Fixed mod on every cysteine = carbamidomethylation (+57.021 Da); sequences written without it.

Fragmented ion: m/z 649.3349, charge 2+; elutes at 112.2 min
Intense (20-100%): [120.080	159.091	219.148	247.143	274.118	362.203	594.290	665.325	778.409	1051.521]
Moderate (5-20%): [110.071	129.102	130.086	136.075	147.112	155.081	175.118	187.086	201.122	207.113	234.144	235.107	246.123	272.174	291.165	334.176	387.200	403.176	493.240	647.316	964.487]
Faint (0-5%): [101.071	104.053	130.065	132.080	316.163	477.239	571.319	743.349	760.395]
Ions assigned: 120.080 = imm F; 219.148 = a2; 665.325 = y7; 778.409 = y8; 1051.521 = y10; 159.091 = imm W; 247.143 = b2; 362.203 = y4; 594.290 = y6; 274.118 = internal SW; 129.102 = y1-H2O; 493.240 = y5; 291.165 = y3; 246.123 = internal SW-CO; 964.487 = y9; 147.112 = y1; 334.176 = b3; 387.200 = internal SWL; 234.144 = y2; 207.113 = internal FS-CO; 647.316 = y7-H2O; 235.107 = internal FS; 130.086 = y1-NH3; 104.053 = imm M; 316.163 = b3-H2O; 760.395 = y8-H2O
Assignment: VFSWLATMAGSK
Probability: 0.99
Also possible: n/a
PTMs: none
Elemental formula: C60H92N14O16S
Cleavages seen: 10 of 11

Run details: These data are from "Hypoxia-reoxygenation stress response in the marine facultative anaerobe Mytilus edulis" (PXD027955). Taxon: Mytilus edulis. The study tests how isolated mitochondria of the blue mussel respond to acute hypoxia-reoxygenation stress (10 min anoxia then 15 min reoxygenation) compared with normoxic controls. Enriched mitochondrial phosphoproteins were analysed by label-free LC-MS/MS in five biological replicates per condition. Recorded for this sample: material: digestive gland mitochondria; extract: phosphoprotein enrichment; treatment: hypoxia-reoxygenation (10 min anoxia, 15 min reoxygenation). Digestion was done with trypsin. Acquisition was done on Q Exactive.